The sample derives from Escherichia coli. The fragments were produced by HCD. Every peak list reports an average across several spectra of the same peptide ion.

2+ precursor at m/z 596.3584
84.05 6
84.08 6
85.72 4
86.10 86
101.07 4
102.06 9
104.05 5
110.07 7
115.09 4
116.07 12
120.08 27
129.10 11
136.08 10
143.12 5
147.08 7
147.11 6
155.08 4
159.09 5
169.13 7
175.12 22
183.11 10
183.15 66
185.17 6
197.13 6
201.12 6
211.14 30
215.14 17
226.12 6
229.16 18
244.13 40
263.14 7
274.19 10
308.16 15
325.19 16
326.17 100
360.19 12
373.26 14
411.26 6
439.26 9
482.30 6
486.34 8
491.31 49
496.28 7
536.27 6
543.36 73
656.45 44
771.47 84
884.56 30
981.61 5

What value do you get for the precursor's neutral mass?
Take the m/z, subtract 1.00728, multiply what remains by 2, and you get 1190.702 Da.

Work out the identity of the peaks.
175.12,y1 +R
274.19,y2 +V
373.26,y3 +V
486.34,y4 +L
543.36,y5 +G
656.45,y6 +L
771.47,y7 +D
884.56,y8 +L
981.61,y9 +P
491.31,y9(2+)
308.16,b3 +Q[Gln->pyro-Glu]VP
536.27,b5 +LD
482.30,y9-18(2+)
84.05,a1
183.11,a2
169.13,internal VP-28
183.15,internal PL-28
197.13,internal VP
211.14,internal PL
326.17,internal PLD
439.26,internal PLDL
496.28,internal PLDLG
86.10,Imm-L/I

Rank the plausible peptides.
Q[Gln->pyro-Glu]VPLDLGLVVR
P(correct): 99%

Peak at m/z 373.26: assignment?
The signal at m/z 373.26 corresponds to y3, namely the last 3 residues (VVR), charge 1+.

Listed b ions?
b3 and b5.

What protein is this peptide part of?
Chromosome partition protein MukF (mukF, P60293), residues 373 to 383.